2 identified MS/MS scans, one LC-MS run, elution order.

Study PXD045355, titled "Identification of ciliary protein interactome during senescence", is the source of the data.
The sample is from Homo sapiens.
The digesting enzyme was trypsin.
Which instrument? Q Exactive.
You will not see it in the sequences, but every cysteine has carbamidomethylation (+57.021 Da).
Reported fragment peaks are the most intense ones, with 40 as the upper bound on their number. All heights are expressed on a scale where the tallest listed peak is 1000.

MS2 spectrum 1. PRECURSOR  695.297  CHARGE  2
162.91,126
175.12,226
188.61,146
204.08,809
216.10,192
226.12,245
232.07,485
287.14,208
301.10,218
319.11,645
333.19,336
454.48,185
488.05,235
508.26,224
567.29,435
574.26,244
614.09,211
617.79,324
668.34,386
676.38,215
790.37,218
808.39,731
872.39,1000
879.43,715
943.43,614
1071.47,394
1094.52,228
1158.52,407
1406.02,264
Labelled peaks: 175.12 = y1, 333.19 = y3, 567.29 = y5, 668.34 = y6, 872.39 = y8, 943.43 = y9, 1071.47 = y10, 1158.52 = y11, 232.07 = b2, 319.11 = b3, 808.39 = y8-CH4SO, 879.43 = y9-CH4SO, 1094.52 = y11-CH4SO, 301.10 = b3-H2O, 204.08 = a2, 216.10 = int SQ, 287.14 = int ASQ
Sequence: CASQAGM(ox)TAYGTR
Confidence: very likely
Other possibilities: CASQSGMTAYGTR - long shot
More than one sequence is compatible with the scan.
PTMs: oxidation on M7
Chemical formula: C54H88N18O21S2
Share of listed intensity explained: 75%
Bonds covered: 8 of 12
Protein: Calponin-3 (CNN3, Q15417)
Protein positions: 173-185
Residues the ladder does not order: C1-A2, G6-M7, A9-Y10, G11-T12

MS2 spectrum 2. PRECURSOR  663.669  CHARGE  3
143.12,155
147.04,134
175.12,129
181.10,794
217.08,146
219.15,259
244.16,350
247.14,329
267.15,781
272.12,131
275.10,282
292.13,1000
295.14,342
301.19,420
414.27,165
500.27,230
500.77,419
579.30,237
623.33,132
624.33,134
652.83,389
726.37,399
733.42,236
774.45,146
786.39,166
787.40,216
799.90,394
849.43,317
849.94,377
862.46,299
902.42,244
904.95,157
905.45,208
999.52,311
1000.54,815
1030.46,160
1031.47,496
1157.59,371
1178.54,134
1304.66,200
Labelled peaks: 244.16 = y2, 301.19 = y3, 414.27 = y4, 733.42 = y7, 862.46 = y8, 999.52 = y9, 500.27 = y9 2+, 1157.59 = y11, 579.30 = y11 2+, 1304.66 = y12, 652.83 = y12 2+, 726.37 = y13 2+, 799.90 = y14 2+, 849.43 = y15 2+, 292.13 = b2, 904.95 = y16-NH3 2+, 275.10 = b2-NH3, 219.15 = int VF-CO, 247.14 = int VF, 267.15 = int FF-CO, 295.14 = int FF, 849.94 = y15 2+ isotope, 905.45 = y16-NH3 2+ isotope
Sequence: YQVFFFGTHETAFLGPK
Confidence: near certain
Other possibilities: none close
PTMs: none
Chemical formula: C98H133N21O24
Share of listed intensity explained: 64%
Bonds covered: 11 of 16
Protein: Hepatoma-derived growth factor (HDGF, P51858)
Protein positions: 45-61
Residues the ladder does not order: Y1-Q2, G7-T8, T11-F13, P16-K17